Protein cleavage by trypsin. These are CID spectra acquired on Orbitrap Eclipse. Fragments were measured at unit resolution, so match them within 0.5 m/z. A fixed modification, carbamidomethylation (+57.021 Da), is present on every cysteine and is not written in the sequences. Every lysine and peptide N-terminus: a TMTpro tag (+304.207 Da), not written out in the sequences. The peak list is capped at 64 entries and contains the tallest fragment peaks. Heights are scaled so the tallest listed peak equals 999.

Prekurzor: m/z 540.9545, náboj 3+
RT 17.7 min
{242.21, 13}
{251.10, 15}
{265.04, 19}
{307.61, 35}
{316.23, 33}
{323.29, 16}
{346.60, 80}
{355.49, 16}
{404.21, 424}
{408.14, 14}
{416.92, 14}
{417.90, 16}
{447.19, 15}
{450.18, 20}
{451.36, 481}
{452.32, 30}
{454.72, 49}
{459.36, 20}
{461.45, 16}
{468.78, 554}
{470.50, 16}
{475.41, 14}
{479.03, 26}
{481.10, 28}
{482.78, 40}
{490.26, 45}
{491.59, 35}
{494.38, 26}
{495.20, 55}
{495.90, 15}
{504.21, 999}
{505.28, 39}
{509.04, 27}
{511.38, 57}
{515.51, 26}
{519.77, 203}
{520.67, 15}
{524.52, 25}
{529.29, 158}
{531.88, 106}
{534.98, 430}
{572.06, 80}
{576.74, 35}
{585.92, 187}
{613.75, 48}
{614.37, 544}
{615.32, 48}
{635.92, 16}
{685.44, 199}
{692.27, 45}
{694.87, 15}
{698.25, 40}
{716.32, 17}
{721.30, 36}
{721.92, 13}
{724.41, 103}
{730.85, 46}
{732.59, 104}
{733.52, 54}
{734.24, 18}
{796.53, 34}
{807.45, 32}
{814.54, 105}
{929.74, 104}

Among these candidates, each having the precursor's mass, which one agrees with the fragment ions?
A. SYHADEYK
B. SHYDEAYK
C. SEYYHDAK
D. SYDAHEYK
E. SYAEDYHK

SHYDEAYK, option B. Matches among the b and y ions: 9 for A, 16 for B, 4 for C, 6 for D and 3 for E.

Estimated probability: 99%
Peak assignments: 504.21 -> b6++; 468.78 -> b5++; 614.37 -> y2; 451.36 -> y1; 534.98 -> prec-H2O+++; 404.21 -> b4++; 685.44 -> y3; 585.92 -> b7++; 529.29 -> b2; 814.54 -> y4; 511.38 -> b2-H2O; 692.27 -> b3; 796.53 -> y4-H2O; 807.45 -> b4; 452.32 -> y1 13C